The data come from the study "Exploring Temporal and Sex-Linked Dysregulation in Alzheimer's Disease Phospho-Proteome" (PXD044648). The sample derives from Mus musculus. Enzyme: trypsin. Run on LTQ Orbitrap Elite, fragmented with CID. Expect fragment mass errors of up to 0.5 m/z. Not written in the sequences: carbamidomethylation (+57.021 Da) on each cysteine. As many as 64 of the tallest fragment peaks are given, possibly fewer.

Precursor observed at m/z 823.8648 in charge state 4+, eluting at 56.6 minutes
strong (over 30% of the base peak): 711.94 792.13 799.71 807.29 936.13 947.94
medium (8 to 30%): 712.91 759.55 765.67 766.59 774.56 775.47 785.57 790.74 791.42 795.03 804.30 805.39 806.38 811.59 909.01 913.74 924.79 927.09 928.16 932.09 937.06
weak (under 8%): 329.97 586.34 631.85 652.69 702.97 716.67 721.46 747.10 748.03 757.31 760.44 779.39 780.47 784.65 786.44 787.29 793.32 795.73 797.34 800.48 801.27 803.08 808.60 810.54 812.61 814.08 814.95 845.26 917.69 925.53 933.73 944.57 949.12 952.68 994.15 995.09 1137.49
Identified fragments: 711.94 y14++; 799.71 parent-H3PO4++++; 936.13 b20++; 927.09 b20-H2O++; 811.59 y17-H3PO4++; 995.09 y20++; 721.46 y7
Top hit: SSTEARPGTSTAGTPDGPEAPPGPDAS(+79.97)PDASFGK
Est. probability: 65%
Competing matches: SSTEARPGTSTAGTPDGPEAPPGPDASPDAS(+79.97)FGK [20%]
The fragments leave the site open.
Protein match: Membrane-associated phosphatidylinositol transfer protein 1 (Pitpnm1, O35954); Location: 274-307; Species: Mus musculus; Neutral mass: 3291.430 Da